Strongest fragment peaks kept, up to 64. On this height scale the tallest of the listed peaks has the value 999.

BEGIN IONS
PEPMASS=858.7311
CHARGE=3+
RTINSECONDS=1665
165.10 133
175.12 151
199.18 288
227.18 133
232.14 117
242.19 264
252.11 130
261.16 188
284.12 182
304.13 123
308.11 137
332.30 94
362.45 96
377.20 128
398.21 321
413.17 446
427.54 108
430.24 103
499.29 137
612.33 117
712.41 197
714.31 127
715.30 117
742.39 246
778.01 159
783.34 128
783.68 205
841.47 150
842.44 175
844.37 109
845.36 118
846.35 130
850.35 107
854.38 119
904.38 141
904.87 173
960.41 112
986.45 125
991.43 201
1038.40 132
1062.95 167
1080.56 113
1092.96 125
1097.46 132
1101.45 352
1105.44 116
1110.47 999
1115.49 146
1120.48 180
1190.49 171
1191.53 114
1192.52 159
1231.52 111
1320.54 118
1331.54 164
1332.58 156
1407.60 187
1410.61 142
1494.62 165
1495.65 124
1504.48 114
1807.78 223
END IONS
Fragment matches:
ion	m/z
y2+ +NK	261.16
y3+ +H	398.21
y6+ +TKD	742.39
y8+ +ED	986.45
y9+ +E	1115.49
y11+ +TD	1331.54
y12+ +Y	1494.62
y15+ +PSE	1807.78
y15++	904.38
y19++	1110.47
y20+++ +K	783.34
b2+ +LL	227.18
b10+	1080.56
y16-NH3++	960.41
y19-H2O++	1101.45
a2+	199.18
int(PGE)	284.12
int(PGEE)	413.17
y20+++ M+1	783.68
Assignment: LLKPGEEPSEYTDEEDTKDHNK
Match probability: 0.90
Chemical formula: C109H168N28O44; Calculated mass: 2573.1769 Da; Precursor mass error: -2.1 ppm; Matched intensity: 44%; Order taken from the database: P4-E7, P8-E10, T12-D13, E15-D16, T17-D19, N21-K22

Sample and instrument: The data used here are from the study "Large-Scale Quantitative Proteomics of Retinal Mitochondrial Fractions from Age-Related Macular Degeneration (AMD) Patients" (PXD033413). The sample was prepared from Homo sapiens. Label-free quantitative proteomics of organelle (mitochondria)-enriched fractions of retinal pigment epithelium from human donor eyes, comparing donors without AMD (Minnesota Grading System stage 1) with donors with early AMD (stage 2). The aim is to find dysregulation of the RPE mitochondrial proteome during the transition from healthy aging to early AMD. The sample: material: retinal pigment epithelium, organelle-enriched fraction; clinical group: no AMD (Minnesota Grading System stage 1). The digest was prepared with trypsin. The peptides were measured on Orbitrap Fusion Lumos.